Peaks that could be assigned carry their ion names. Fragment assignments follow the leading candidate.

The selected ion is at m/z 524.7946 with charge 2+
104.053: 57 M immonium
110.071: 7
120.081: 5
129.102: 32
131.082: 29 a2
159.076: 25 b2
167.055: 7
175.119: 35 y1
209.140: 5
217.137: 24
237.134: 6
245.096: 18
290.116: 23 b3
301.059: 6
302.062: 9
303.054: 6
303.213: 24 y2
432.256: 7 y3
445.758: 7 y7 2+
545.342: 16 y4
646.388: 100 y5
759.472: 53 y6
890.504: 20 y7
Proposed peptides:
- SAMITIEKR (very strong)
Modifications: none
Calculated monoisotopic mass: 1047.5747 Da
Precursor error: -0.0 ppm
Explained intensity: 76%
Bonds covered: 7 of 8
Protein: adenosine deaminase (AFUA_3G15090, Q4WZ26)
Location: 41-49
Measured neutral mass: 1047.575 Da

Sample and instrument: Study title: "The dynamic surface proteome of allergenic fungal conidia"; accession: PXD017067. Proteins were proteolysed with trypsin. The experiment used Q Exactive as its mass spectrometer.